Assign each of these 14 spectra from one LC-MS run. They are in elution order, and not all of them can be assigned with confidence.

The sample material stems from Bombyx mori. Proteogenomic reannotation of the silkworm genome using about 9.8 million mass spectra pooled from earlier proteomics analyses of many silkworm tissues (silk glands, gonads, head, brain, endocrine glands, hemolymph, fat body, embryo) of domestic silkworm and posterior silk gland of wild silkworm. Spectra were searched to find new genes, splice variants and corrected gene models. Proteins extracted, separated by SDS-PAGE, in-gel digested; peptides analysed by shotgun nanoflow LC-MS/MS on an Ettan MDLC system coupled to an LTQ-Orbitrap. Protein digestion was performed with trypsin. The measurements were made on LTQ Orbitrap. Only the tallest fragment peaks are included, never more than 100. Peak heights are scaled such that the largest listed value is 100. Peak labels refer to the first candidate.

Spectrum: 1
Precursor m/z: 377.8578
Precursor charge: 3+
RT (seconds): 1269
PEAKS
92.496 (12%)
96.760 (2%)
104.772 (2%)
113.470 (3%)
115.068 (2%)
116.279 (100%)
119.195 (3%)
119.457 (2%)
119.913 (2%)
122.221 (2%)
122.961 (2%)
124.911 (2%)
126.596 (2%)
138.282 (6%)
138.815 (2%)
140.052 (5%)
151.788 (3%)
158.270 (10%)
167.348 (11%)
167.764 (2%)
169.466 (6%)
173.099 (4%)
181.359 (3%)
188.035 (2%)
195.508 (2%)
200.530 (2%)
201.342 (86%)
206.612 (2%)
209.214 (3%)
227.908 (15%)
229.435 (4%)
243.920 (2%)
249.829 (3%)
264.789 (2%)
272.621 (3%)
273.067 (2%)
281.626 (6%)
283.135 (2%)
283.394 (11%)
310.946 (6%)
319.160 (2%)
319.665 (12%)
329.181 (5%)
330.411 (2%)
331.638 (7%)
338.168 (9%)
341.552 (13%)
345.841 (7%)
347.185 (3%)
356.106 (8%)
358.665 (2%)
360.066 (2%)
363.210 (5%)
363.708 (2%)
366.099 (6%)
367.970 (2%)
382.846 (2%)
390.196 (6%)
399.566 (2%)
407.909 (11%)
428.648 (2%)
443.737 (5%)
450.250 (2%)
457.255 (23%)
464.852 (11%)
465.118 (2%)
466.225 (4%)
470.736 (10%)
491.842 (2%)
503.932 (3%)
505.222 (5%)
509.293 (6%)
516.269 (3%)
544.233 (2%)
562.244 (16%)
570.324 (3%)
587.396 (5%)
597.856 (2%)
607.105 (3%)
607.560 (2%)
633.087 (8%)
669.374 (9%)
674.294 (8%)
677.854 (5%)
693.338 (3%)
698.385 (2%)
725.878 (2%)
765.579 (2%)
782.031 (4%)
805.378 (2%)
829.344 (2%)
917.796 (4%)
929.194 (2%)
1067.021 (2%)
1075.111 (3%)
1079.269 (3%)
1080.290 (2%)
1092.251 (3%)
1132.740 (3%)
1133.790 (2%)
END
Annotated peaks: 319.160: y3, 390.196: y4, 505.222: y5, 562.244: y6, 281.626: y6^2+, 338.168: y7^2+, 466.225: y10^2+, 329.181: b3, 570.324: b6, 544.233: y6-18, 272.621: y6-18^2+
Matches:
1) SLQGALGDAN(+0.98)GK | about even

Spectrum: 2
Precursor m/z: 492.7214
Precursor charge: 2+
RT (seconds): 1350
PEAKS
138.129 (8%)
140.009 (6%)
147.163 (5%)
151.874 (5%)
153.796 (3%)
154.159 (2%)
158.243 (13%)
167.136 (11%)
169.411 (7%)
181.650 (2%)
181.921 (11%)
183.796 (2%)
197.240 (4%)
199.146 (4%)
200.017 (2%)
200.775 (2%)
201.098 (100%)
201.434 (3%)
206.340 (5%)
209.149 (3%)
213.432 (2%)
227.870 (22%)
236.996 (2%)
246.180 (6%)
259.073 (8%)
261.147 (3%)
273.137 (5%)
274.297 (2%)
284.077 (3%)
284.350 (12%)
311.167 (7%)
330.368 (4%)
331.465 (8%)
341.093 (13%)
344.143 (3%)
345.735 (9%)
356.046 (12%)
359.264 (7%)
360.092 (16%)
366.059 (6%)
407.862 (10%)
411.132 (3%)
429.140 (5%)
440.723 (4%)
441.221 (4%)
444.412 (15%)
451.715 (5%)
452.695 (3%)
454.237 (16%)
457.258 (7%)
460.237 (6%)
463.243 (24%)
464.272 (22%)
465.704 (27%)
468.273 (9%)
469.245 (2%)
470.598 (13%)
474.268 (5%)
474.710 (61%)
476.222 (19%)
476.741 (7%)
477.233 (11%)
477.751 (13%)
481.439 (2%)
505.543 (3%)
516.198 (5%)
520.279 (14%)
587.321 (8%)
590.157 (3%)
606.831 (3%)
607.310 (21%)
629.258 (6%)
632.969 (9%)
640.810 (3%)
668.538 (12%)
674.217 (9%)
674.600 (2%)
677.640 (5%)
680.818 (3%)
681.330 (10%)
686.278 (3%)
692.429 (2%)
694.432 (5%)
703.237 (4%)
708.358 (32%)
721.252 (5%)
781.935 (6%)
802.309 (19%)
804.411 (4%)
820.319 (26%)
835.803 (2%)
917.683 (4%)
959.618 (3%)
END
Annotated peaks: 246.180: y2, 359.264: y3, 520.279: y4, 607.310: y5, 708.358: y6, 259.073: b2-18, 721.252: b6-18, 820.319: b7-18
Matches:
1) EM[+15.9949]TSC[+58.0055]IVK | highly likely
From protein: 27 kDa glycoprotein (Q8T113)

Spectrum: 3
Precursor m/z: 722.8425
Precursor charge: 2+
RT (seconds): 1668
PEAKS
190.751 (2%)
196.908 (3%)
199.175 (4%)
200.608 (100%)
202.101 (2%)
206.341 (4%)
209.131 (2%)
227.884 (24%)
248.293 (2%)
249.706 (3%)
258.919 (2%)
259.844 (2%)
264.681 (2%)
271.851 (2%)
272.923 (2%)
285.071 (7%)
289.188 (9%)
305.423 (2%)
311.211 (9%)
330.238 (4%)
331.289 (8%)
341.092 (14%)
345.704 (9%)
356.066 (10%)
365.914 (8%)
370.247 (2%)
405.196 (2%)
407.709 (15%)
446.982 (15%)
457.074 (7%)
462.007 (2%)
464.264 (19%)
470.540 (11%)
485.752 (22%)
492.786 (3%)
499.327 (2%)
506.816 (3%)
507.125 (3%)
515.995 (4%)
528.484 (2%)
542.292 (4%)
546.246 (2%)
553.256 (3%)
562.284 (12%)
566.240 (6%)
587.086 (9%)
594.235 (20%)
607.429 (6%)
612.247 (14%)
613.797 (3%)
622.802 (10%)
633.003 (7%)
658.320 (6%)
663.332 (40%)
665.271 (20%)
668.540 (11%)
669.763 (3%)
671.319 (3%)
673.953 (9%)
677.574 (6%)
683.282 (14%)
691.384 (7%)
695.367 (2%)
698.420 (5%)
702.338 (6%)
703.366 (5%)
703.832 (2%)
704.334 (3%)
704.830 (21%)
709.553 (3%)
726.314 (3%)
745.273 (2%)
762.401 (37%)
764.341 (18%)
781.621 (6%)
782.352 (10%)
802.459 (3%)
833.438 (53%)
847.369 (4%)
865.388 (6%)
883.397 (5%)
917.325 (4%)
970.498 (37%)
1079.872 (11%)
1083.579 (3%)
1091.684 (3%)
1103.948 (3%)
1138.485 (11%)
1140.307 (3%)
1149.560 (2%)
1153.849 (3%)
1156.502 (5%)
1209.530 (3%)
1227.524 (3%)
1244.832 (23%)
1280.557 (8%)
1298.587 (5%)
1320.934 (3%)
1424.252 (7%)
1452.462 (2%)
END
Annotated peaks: 289.188: y3, 562.284: y6, 663.332: y7, 762.401: y8, 833.438: y9, 970.498: y10, 485.752: y10^2+, 1083.579: y11, 542.292: y11^2+, 622.802: y12^2+, 658.320: y13^2+, 612.247: b5, 683.282: b6, 782.352: b7, 883.397: b8, 1156.502: b11, 1227.524: b12, 613.797: y12-18^2+, 594.235: b5-18, 665.271: b6-18, 764.341: b7-18, 865.388: b8-18, 1138.485: b11-18, 1209.530: b12-18, 1280.557: b13-18
Matches:
1) Q[+0.9840]AC[+58.0055]IHAVTGTDAAK | highly likely

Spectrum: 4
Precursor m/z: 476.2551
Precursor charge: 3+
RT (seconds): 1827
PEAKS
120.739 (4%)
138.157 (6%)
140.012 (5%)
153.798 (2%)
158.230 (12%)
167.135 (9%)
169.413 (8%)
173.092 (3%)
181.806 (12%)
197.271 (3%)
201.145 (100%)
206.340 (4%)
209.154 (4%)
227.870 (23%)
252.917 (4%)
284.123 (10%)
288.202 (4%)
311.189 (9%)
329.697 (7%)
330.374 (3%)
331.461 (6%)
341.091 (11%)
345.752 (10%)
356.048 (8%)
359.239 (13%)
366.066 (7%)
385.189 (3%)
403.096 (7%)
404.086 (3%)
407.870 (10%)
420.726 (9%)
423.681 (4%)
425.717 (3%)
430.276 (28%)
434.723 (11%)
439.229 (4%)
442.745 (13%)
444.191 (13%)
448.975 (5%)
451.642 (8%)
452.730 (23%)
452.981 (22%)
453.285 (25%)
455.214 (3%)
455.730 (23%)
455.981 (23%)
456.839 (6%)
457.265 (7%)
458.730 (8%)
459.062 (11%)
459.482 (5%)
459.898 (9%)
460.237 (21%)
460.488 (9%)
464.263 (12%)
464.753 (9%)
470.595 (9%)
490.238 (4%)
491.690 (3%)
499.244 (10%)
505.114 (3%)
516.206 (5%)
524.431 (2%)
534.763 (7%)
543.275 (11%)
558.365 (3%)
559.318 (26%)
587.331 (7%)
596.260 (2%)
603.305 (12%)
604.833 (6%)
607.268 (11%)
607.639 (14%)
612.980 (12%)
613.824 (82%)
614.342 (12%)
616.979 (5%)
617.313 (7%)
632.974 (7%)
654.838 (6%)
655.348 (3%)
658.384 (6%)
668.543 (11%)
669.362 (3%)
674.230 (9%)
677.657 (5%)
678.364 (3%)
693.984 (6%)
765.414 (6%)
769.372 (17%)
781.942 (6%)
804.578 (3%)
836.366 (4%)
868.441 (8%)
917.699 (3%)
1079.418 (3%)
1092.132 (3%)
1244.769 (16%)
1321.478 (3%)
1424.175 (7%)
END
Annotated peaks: 288.202: y2, 359.239: y3, 430.276: y4, 559.318: y5, 658.384: y6, 329.697: y6^2+, 442.745: y8^2+, 678.364: y12^2+, 543.275: b5, 769.372: b7, 385.189: b7^2+, 868.441: b8, 434.723: b8^2+, 499.244: b9^2+, 534.763: b10^2+, 604.833: y11-18^2+, 425.717: b8-18^2+, 490.238: b9-18^2+, 173.092: a2
Matches:
1) AEDKVPEVEAALR | almost certain
Mods: none; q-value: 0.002; From protein: 27 kDa glycoprotein (Q8T113)

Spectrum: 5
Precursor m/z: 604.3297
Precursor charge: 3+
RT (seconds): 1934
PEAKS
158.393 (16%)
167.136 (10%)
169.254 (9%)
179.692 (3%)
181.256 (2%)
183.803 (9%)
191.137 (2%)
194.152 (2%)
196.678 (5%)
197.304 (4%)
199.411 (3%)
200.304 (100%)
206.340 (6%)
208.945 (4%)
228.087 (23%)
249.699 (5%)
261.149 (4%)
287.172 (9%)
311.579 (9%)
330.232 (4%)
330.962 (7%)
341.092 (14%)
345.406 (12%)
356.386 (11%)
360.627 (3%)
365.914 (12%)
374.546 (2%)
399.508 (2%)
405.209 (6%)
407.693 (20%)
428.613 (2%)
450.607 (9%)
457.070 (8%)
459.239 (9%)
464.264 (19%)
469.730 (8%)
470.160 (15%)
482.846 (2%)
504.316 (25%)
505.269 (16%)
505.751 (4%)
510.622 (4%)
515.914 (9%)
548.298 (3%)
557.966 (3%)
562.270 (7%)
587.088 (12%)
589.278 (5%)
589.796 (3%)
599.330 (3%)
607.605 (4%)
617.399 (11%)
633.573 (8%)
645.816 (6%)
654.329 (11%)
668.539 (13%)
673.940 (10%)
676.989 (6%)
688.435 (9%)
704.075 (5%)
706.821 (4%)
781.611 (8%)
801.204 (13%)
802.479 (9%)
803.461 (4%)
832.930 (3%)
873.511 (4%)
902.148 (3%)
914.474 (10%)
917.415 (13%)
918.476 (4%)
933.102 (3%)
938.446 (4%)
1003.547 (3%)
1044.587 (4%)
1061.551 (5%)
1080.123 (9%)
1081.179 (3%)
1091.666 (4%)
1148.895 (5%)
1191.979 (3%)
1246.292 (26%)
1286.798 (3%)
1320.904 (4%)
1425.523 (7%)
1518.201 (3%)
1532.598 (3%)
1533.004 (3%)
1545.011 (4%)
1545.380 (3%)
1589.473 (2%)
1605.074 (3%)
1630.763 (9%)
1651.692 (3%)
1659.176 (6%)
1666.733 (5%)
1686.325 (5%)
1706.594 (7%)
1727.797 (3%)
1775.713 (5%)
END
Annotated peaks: 504.316: y4, 617.399: y5, 688.435: y6, 802.479: y7, 873.511: y8, 405.209: b7^2+, 938.446: b8, 469.730: b8^2+, 562.270: b10^2+, 654.329: b12^2+, 832.930: b15^2+, 589.278: b11-17^2+, 645.816: b12-17^2+
Matches:
1) KVHEQ(+0.98)SVEANAIPLFK | more likely than not

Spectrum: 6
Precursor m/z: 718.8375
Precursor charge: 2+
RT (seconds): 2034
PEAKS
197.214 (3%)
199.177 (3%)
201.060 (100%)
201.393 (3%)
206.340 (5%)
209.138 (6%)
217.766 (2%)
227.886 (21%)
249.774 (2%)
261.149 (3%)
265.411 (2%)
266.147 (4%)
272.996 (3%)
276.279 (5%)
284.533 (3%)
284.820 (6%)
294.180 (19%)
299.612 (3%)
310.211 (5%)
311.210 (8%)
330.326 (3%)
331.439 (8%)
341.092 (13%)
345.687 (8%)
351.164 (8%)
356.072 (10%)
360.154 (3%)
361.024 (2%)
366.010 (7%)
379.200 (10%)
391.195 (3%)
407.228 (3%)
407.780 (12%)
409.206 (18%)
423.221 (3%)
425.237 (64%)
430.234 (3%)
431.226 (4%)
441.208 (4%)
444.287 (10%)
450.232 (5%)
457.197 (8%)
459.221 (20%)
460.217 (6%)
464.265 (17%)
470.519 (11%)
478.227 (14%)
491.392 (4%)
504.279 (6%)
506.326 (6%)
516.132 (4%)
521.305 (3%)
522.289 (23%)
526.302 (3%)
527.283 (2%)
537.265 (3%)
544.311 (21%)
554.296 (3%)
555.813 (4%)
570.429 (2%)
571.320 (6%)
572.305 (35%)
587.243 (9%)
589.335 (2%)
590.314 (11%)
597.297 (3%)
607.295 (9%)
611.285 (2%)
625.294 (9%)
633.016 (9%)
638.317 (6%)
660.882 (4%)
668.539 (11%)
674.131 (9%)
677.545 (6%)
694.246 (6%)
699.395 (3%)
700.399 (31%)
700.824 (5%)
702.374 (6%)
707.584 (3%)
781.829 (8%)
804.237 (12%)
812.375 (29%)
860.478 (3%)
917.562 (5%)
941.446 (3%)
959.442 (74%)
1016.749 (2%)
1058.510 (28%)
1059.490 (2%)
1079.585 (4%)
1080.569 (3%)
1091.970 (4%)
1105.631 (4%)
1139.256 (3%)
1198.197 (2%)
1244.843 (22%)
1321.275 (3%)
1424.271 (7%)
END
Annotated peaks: 423.221: y3, 537.265: y4, 638.317: y5, 812.375: y7, 959.442: y8, 1058.510: y9, 611.285: y10^2+, 478.227: b5, 625.294: b6, 460.217: b5-18, 450.232: a5, 597.297: a6
Matches:
1) TGGYVFSSTNFEK | almost certain
Mods: none; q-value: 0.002

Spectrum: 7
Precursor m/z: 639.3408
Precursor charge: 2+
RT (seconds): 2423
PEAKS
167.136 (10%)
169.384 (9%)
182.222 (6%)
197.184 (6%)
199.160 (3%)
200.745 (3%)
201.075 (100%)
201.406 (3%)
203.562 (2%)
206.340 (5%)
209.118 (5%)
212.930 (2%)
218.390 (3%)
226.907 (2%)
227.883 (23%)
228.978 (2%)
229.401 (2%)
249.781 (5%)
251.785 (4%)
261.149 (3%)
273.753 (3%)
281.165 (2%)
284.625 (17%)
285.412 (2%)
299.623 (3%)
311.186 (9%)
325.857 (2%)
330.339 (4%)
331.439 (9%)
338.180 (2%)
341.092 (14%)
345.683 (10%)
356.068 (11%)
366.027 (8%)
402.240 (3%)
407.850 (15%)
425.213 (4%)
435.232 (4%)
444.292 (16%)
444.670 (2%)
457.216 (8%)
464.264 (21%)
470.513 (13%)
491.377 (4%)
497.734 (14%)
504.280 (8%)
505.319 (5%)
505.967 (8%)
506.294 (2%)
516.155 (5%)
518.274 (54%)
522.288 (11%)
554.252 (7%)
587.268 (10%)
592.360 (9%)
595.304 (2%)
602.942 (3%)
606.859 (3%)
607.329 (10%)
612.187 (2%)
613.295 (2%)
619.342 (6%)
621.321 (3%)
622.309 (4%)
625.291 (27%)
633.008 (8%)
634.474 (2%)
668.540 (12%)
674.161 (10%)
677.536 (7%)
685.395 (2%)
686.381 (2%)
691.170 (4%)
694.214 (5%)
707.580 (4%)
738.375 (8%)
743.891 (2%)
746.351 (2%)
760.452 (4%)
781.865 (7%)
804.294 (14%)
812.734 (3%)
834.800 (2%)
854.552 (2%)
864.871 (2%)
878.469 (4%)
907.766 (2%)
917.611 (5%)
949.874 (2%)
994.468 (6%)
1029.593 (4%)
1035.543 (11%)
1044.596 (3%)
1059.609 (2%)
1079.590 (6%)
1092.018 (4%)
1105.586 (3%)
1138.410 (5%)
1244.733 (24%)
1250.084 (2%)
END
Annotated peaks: 338.180: y2, 425.213: y3, 554.252: y4, 625.291: y5, 738.375: y6, 1035.543: y9, 518.274: y9^2+, 522.288: b5-18
Matches:
1) ELPSLIAQ(+0.98)SYR | almost certain
Mods: deamidation on Q8; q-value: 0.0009

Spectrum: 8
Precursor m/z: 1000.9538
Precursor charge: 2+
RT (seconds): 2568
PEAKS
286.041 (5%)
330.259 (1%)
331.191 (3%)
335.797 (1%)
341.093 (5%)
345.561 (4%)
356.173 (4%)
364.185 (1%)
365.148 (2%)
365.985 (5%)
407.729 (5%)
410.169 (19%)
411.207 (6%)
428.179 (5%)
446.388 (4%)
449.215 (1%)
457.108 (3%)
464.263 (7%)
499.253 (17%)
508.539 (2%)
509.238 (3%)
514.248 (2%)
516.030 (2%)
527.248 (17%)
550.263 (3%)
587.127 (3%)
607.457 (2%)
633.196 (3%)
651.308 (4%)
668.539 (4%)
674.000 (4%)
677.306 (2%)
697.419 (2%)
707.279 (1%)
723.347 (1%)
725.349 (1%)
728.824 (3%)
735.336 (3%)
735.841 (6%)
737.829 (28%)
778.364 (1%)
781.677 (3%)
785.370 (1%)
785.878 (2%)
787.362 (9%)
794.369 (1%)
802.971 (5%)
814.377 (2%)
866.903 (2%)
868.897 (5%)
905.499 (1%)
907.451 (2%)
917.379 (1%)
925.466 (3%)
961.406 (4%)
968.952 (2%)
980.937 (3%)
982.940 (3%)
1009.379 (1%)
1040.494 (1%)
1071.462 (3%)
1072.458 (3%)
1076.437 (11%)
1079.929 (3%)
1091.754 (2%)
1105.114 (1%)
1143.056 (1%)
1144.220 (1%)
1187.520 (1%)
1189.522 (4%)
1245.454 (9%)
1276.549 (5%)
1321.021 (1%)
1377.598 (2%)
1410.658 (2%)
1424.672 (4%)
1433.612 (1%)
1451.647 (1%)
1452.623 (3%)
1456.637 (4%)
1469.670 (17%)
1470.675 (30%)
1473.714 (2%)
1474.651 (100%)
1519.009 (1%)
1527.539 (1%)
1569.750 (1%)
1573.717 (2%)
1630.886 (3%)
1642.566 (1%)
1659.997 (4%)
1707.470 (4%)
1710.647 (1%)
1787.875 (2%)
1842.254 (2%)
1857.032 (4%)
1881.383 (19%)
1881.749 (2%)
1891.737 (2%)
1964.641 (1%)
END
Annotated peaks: 449.215: y3, 550.263: y4, 651.308: y5, 814.377: y6, 961.406: y7, 1076.437: y8, 1189.522: y9, 1276.549: y10, 1377.598: y11, 1474.651: y12, 737.829: y12^2+, 1573.717: y13, 787.362: y13^2+, 868.897: y14^2+, 428.179: b3, 527.248: b4, 725.349: b6, 925.466: b8, 1040.494: b9, 1187.520: b10, 1451.647: b12, 1410.658: y12-64, 1456.637: y12-18, 728.824: y12-18^2+, 778.364: y13-18^2+, 410.169: b3-18, 509.238: b4-18, 794.369: b7-18, 907.451: b8-18, 1433.612: b12-18, 499.253: a4, 968.952: parent-64^2+, 364.185: internal TYV, 514.248: internal PTSLD
Matches:
1) YTYVPTSLDM[+15.9949]YTTC[+58.0055]LR | highly likely

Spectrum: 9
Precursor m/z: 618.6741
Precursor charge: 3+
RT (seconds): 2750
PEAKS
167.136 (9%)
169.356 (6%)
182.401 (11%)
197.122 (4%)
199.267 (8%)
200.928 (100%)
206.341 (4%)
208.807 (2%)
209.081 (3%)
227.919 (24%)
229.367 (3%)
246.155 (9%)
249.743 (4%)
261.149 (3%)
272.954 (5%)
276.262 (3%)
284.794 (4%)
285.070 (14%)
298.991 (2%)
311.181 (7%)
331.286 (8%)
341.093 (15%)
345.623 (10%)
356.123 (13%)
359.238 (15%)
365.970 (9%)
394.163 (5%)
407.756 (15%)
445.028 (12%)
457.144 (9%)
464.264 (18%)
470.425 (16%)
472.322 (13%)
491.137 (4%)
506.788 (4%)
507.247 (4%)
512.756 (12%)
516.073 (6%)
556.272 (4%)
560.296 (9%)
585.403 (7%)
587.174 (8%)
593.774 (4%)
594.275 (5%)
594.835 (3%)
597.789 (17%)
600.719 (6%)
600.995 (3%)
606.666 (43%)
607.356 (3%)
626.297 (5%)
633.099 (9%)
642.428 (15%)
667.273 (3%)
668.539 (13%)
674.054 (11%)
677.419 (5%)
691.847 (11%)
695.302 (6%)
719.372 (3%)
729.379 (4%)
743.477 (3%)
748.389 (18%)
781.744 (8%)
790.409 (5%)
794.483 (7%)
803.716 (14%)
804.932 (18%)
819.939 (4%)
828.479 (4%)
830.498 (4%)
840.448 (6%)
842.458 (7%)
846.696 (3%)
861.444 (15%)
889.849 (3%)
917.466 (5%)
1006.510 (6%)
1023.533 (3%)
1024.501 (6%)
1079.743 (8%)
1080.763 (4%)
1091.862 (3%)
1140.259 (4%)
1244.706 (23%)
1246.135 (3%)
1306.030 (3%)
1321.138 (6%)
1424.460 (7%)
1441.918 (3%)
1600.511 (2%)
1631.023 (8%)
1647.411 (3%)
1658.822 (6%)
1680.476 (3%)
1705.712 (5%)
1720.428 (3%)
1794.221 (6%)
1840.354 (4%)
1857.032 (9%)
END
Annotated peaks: 246.155: y2, 359.238: y3, 472.322: y4, 585.403: y5, 642.428: y6, 743.477: y7, 830.498: y8, 719.372: b7, 790.409: b8, 861.444: b9, 1024.501: b10, 594.835: y12-18^2+, 840.448: y16-18^2+, 1006.510: b10-18
Matches:
1) VGLTNYAAAYSTGLLLAR | highly likely
Mods: none; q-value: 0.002; From protein: Large ribosomal subunit protein uL18 (RpL5, O76190)

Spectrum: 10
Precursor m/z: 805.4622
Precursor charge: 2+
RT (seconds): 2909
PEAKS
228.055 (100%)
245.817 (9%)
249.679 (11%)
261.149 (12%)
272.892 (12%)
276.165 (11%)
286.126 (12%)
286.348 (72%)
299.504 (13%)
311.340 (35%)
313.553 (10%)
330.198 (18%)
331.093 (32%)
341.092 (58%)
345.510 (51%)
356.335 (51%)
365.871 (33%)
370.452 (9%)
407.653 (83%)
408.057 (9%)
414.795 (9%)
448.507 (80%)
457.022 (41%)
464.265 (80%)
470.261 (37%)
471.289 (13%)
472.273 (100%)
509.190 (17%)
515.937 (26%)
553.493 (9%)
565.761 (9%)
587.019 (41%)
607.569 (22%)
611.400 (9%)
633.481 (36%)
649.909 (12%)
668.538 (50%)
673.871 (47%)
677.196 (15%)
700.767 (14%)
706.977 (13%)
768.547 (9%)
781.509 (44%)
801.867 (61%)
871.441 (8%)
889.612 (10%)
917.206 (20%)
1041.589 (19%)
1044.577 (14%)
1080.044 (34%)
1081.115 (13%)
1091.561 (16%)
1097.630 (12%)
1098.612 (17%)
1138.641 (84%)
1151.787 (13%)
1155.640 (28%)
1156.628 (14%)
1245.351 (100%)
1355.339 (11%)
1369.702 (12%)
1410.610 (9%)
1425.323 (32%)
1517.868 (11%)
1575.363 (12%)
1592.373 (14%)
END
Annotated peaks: 472.273: y4, 1041.589: y9, 1098.612: y10, 1155.640: y11, 1138.641: b11, 464.265: y8-17^2+
Matches:
1) LVEIGGPPYLVPQ(+0.98)VK | about even

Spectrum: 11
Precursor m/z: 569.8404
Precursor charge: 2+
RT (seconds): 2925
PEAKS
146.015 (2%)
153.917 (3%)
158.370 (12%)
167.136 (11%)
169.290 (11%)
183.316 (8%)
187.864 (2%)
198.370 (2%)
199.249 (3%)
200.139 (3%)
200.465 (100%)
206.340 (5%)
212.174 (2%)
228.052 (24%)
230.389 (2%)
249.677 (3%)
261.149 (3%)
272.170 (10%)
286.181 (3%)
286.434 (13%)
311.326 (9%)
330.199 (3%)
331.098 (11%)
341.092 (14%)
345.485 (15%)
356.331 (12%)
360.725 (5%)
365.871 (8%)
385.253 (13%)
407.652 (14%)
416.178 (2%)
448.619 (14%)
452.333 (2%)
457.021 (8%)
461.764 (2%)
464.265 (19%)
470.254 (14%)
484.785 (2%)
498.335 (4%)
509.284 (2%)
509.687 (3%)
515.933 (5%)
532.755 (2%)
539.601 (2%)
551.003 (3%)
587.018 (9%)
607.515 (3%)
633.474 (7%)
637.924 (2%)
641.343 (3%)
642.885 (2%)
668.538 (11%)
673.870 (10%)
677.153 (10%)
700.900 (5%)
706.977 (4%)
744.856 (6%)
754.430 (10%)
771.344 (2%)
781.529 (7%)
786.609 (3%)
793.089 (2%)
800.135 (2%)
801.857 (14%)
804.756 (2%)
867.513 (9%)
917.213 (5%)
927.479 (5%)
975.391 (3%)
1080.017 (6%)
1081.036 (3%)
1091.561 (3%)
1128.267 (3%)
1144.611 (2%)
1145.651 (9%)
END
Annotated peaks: none made
Matches: none found

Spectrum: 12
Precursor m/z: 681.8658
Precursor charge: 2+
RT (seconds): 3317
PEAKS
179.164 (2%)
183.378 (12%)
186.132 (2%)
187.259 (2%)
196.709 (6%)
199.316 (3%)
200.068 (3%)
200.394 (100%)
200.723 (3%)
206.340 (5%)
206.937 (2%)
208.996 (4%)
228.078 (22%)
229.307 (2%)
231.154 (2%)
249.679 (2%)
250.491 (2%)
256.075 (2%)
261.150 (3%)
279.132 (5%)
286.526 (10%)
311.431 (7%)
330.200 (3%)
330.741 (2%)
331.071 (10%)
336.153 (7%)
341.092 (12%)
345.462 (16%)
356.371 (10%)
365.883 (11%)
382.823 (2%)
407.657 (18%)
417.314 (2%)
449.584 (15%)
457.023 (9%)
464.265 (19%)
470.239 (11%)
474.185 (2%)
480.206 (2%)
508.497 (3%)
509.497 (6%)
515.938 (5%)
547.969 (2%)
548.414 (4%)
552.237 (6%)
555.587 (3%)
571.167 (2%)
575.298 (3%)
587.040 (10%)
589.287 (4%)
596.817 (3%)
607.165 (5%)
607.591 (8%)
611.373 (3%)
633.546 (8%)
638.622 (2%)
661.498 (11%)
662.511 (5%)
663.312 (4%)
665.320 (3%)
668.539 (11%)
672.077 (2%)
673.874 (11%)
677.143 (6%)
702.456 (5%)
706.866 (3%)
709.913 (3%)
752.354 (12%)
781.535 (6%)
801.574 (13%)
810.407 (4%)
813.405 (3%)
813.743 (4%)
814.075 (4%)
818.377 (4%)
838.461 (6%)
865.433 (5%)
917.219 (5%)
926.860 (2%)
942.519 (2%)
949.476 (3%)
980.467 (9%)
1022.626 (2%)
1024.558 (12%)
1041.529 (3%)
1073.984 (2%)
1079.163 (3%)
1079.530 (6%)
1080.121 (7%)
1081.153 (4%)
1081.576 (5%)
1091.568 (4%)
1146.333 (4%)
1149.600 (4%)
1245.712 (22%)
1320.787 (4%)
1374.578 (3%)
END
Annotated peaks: 552.237: y4, 665.320: y5, 752.354: y6, 865.433: y7, 980.467: y8, 1079.530: y9, 596.817: y10^2+, 611.373: b6, 1041.529: b10
Matches:
1) VAIVDLSLDDFR | highly likely
Mods: none; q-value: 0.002

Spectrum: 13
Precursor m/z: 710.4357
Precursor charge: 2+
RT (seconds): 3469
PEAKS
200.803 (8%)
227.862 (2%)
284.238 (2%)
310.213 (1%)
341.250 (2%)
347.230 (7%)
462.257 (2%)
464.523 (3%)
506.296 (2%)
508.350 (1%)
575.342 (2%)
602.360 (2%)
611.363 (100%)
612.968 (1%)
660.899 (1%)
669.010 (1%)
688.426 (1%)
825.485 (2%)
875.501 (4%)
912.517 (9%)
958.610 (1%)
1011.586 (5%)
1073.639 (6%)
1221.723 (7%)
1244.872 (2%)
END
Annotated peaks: 347.230: y3, 462.257: y4, 575.342: y5, 688.426: y6, 825.485: y7, 912.517: y8, 1011.586: y9, 506.296: y9^2+, 1221.723: y11, 611.363: y11^2+, 660.899: y12^2+, 508.350: b5, 958.610: b9, 1073.639: b10, 602.360: y11-18^2+, 310.213: internal VPL
Matches:
1) VVPLVSHLIDSLK | almost certain
Mods: none; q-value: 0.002

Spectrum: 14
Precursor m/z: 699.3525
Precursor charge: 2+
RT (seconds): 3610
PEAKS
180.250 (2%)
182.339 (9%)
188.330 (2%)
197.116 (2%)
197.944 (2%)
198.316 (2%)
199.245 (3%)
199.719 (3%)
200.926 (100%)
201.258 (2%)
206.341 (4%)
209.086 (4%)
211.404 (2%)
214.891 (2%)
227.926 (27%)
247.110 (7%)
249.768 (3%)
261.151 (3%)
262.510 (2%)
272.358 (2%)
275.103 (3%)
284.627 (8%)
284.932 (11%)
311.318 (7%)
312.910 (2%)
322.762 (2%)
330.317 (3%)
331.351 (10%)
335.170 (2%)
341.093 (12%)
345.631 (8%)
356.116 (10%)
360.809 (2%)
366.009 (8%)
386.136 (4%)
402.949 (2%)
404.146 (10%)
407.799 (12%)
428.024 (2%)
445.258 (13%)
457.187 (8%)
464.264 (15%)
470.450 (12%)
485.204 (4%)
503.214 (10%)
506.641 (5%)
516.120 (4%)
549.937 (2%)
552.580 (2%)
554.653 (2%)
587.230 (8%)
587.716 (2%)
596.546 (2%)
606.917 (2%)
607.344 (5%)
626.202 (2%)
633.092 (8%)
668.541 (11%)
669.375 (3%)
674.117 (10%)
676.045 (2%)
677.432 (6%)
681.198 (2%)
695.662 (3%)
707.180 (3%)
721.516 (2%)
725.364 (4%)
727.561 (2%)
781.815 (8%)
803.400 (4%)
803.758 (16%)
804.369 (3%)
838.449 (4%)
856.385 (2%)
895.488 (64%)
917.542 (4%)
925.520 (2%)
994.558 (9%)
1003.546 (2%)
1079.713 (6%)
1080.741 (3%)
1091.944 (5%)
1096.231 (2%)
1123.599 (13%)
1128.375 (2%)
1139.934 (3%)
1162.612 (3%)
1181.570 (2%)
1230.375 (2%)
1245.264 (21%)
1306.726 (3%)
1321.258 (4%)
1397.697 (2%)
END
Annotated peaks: none made
Matches: no reliable match